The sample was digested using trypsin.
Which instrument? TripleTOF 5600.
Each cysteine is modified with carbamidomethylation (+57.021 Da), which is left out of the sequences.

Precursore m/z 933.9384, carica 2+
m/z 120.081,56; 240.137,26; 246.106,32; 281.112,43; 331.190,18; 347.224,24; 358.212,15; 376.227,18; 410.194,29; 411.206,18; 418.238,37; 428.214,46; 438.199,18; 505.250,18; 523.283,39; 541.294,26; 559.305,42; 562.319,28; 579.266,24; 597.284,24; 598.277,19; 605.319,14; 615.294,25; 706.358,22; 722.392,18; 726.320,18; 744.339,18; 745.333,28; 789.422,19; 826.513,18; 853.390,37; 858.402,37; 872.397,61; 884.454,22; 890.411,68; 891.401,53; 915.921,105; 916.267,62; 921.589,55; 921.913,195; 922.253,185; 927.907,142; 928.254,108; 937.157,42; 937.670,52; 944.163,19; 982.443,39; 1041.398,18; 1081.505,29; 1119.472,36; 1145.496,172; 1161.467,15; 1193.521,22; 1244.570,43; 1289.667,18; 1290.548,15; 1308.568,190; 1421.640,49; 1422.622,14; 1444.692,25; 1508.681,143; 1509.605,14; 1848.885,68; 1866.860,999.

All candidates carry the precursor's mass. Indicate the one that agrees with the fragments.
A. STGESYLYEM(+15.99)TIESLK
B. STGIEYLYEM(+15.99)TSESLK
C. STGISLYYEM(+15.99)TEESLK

Best fit: C
How many b and y ions does each candidate match? 3 for A, 4 for B and 12 for C.

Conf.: 99%
Marked peaks: 246.106 (b3+) | 347.224 (y3+) | 428.214 (b5-H2O+) | 541.294 (b6-H2O+) | 559.305 (b6+) | 605.319 (y5+) | 706.358 (y6+) | 853.390 (y7+) | 890.411 (y15++) | 982.443 (y8+) | 1081.505 (y9-CH4SO+) | 1145.496 (y9+) | 1244.570 (b11-H2O+) | 1290.548 (y10-H2O+) | 1308.568 (y10+) | 1421.640 (y11+) | 1508.681 (y12+) | 1866.860 (prec+)